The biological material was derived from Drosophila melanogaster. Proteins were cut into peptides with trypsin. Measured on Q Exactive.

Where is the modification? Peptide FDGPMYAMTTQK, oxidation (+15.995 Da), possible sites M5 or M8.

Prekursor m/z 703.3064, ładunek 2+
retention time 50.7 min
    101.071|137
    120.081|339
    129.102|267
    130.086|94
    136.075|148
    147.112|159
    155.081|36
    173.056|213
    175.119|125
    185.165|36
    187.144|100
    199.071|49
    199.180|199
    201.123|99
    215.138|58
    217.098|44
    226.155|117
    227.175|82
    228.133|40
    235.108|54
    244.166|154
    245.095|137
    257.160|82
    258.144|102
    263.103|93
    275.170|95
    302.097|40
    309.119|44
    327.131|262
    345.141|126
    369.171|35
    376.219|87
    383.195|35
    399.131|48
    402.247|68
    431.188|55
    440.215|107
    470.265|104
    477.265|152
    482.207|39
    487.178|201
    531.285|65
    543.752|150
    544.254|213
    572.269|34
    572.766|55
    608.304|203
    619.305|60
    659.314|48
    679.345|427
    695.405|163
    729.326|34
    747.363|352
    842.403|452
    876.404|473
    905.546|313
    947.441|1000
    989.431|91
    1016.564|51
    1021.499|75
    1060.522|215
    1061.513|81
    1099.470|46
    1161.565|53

The modified residue is M5: FDGPM[Oxidation]YAMTTQK. Take y5 at 608.304, y6 at 679.345 and y7 at 842.403: this evidence fits M5 and not M8.

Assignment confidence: almost certain
Assigned peaks: 842.40 -> y7; 679.35 -> y6; 120.08 -> F immonium; 129.10 -> y1-H2O; 608.30 -> y5; 147.11 -> y1; 477.27 -> y4; 543.75 -> y9++; 136.08 -> Y immonium; 245.10 -> b2-H2O; 101.07 -> Q immonium; 258.14 -> y2-NH3; 275.17 -> y2; 130.09 -> y1-NH3; 263.10 -> b2; 989.43 -> y8; 376.22 -> y3; 257.16 -> y2-H2O; 235.11 -> a2; 572.27 -> y10++